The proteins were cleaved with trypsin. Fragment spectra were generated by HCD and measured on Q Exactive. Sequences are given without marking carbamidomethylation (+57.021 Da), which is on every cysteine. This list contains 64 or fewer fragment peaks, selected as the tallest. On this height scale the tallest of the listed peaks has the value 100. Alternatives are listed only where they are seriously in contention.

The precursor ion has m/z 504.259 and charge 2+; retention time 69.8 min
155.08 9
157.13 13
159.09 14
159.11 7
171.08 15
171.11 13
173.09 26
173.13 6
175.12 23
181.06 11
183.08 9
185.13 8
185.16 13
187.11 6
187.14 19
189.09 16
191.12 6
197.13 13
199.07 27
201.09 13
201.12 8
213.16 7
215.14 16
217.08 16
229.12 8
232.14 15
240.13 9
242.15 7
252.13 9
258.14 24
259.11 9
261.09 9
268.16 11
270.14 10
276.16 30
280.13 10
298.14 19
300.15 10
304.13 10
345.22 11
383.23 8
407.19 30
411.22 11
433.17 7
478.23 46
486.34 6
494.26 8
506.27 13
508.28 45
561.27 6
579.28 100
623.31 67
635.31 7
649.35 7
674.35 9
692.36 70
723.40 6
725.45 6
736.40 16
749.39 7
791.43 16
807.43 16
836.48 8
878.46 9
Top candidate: EAALDYIGR (prob. 0.90)
Calculated monoisotopic mass: 1006.5084 Da
Cleavages seen: 8 of 8
Neutral mass: 1006.503 Da
Residues whose order the peaks leave open: none
What each peak is:
175.12 y1
232.14 y2
345.22 y3
508.28 y4
623.31 y5
736.40 y6
807.43 y7
878.46 y8
201.09 b2
183.08 b2-H2O
173.09 a2
300.15 internal-ALD